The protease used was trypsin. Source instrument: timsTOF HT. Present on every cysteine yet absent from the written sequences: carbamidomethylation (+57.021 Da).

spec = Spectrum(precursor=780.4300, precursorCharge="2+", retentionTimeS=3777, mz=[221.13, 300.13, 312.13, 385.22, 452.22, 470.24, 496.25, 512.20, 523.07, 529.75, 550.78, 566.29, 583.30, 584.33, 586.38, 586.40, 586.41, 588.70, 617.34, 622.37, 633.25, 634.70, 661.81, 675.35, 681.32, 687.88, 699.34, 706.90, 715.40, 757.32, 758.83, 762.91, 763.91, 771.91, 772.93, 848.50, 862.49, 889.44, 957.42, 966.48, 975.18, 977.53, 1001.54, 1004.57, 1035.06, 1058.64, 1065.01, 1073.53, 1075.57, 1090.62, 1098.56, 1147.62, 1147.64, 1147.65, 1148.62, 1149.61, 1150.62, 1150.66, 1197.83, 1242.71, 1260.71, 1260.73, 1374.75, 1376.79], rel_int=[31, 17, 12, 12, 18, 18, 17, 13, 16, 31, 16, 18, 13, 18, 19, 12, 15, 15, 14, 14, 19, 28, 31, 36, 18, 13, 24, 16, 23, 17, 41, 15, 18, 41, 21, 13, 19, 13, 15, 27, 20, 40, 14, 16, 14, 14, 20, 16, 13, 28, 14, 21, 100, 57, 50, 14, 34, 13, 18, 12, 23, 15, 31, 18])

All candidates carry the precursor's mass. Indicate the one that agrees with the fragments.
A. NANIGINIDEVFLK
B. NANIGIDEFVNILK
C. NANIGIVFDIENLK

B. Matched fragment ions of the b and y series: 8 for A, 11 for B and 8 for C.

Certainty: high
Marked peaks: y5 586.40, y7 862.49, y8 977.53, y9 1090.62, y10 1147.64, y11 1260.71, y12 1374.75, y12++ 687.88, b3 300.13, b5 470.24, b10 1073.53, y11-H2O 1242.71, b5-H2O 452.22, b6-NH3 566.29, b7-NH3 681.32, b9-NH3 957.42, prec-NH3++ 771.91